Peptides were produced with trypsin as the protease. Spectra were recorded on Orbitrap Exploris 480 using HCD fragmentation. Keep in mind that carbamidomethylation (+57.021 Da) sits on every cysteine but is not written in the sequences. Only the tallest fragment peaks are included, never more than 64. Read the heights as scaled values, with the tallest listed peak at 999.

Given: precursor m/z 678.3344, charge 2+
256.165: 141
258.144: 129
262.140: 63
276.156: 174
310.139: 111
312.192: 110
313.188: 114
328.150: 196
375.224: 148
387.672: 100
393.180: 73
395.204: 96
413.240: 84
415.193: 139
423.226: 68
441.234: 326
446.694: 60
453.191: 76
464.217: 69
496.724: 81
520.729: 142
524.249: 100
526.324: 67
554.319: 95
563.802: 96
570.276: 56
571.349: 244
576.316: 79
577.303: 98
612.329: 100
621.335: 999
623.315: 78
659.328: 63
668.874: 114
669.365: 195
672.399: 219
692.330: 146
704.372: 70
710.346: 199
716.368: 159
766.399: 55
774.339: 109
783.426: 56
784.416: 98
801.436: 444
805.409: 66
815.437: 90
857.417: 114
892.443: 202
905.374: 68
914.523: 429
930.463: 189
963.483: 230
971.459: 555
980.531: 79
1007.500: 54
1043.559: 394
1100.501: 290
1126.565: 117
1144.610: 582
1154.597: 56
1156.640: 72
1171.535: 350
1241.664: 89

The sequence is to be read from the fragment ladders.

Precursor (2+) at m/z 678.3344: neutral mass 1354.654 Da.

With water plus a proton (19.018) as the starting point, the y ladder from the C-terminus reads:
y(n) 395.204: +376.186 = a gap, not read here
y(n) 524.249: +129.045 = E
y(n) 623.315: +99.066 = V
y(n) 710.346: +87.031 = S
y(n) 857.417: +147.071 = F
y(n) 971.459: +114.042 = a gap consistent with N, or G + G
y(n) 1100.501: +129.042 = E
y(n) 1171.535: +71.034 = A
From the last y ion up to MH+: 184.13 = tentatively A + L/I, order unknown

Sequence with mass gaps: <gap 184.13>AE<gap 114.042>FSVE<gap 376.186>.

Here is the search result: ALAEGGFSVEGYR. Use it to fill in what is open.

184.13: AL, 184.121 by calculation
114.042: GG, 114.043 by calculation
376.186: GYR, 376.186 by calculation
The peptide's calculated mass is 1354.652 Da.

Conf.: almost certain, 99%
Interpreted peaks: 256.165 = b3, 395.204 = y3, 524.249 = y4, 623.315 = y5, 692.330 = y6-H2O, 710.346 = y6, 857.417 = y7, 971.459 = y9, 1100.501 = y10, 1171.535 = y11